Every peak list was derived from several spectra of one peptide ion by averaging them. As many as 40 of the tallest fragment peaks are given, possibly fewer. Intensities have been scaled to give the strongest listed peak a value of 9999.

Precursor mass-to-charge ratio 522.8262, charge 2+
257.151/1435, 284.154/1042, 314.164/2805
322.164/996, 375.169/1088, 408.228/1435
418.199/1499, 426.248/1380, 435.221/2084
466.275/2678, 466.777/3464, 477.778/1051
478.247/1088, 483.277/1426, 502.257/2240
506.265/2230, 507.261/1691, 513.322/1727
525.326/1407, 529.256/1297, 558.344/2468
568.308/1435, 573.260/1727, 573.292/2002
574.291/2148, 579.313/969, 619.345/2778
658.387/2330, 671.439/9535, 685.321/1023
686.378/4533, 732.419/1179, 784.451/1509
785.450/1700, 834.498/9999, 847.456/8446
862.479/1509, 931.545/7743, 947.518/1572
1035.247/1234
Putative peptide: LPYLQAIVK
Estimated confidence: 99%
PTMs: none; Calculated mass: 1043.6379 Da; Matched intensity: 44%; Cleavages seen: 5 of 8
Fragment ions: y(5) 558.344 | y(6) 671.439 | y(7) 834.498 | y(8) 931.545 | y(8)^2+ 466.275 | b(6) 686.378 | a(6) 658.387 | internal-PYLQ 502.257 | internal-PYLQA 573.292

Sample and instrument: organism=Zea mays. Dissociation method: CID.